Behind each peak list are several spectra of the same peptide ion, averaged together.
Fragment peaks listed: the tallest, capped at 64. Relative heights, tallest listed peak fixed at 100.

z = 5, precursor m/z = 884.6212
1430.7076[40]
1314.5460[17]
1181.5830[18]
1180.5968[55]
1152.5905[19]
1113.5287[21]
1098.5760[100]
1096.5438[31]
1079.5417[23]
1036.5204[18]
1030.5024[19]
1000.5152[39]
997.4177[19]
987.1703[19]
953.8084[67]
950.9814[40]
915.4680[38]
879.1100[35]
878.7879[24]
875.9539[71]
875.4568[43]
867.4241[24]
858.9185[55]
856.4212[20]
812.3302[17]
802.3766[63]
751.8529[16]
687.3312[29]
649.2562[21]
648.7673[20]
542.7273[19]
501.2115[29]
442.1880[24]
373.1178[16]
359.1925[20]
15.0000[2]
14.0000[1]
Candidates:
#1 HVANM[+15.9949]ENANSTEFVPDC[+57.0215]KYPVVALITEWRDENGNVEVR, 90%
Modifications: oxidation on M5 and carbamidomethylation on C17
From protein: CTP synthase (pyrG, P0A7E5)
Protein positions: 392-429
Organism: Escherichia coli
Order not shown by the fragments: H1-N7, T11-E12, F13-V14, P15-Y19, P20-V21, W28-R38
Peaks accounted for: [(373.1178, "int. PDC[+57.0215]"), (442.1880, "b(8)^2"), (501.2115, "int. PDC[+57.0215]K"), (542.7273, "b(10)^2"), (648.7673, "b(12)-H2O^2"), (649.2562, "b(12)-NH3^2"), (687.3312, "y(11)^2"), (751.8529, "y(12)^2"), (802.3766, "y(13)^2"), (812.3302, "b(7)"), (858.9185, "y(14)^2"), (915.4680, "y(15)^2"), (950.9814, "y(16)^2"), (953.8084, "y(24)^3"), (997.4177, "b(9)"), (1000.5152, "y(17)^2"), (1098.5760, "y(19)^2"), (1314.5460, "b(12)")]

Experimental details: Biological source: Escherichia coli. Peptide fragmentation: HCD.